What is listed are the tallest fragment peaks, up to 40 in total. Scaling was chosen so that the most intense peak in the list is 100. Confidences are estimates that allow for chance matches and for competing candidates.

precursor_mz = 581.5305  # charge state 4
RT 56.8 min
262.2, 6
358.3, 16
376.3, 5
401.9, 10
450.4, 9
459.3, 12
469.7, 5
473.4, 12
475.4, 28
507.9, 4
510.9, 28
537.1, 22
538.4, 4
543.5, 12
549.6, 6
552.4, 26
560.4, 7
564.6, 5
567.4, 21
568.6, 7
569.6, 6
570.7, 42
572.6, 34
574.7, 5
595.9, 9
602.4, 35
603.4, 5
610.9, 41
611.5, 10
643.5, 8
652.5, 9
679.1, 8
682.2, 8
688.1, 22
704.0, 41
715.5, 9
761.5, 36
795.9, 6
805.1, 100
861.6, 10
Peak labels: 262.2 is y2, 358.3 is b4^2, 401.9 is b5^2 or y11-18^3, 459.3 is b6^2, 469.7 is y12^3, 473.4 is b2, 475.4 is y8^2, 510.9 is y9^2, 537.1 is y14^3, 552.4 is b7^2, 567.4 is y10^2, 595.9 is b8^2, 602.4 is b3, 603.4 is b3 iso1, 610.9 is y11^2, 643.5 is b9-18^2, 652.5 is b9^2, 679.1 is b10-18^2, 688.1 is b10^2, 704.0 is y12^2, 715.5 is b4, 761.5 is y13^2, 795.9 is y14-18^2, 805.1 is y14^2, 861.6 is y15^2
Leading candidate: K[TMT6plex]DELSDWSLAGEDDRDSR (0.98)
Elemental formula: C93[13C]4H152N27[15N]O38
Precursor mass error: +0.1 ppm
Share of listed intensity explained: 76%
Protein: RNA-binding protein FXR1 (FXR1, P51114)
Location: 416-433
Observed mass: 2322.093 Da
Order taken from the database: K1-D2, G11-D16, S17-R18

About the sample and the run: Sampled organism(s): Homo sapiens. Sample details: run type: fraction series; strain: Jurkat; material: cells; health: T-cell acute lymphoblastic leukemia cell line; time: 4 hours; tmt channels: vehicle (DMSO) x3, ALV1 1 µM, ALV2 1 µM; fraction: 14. The proteins underwent trypsin digestion. The fragmentation method was CID, and the measurements were made on Orbitrap Fusion Lumos. Fragment tolerance: 0.5 m/z.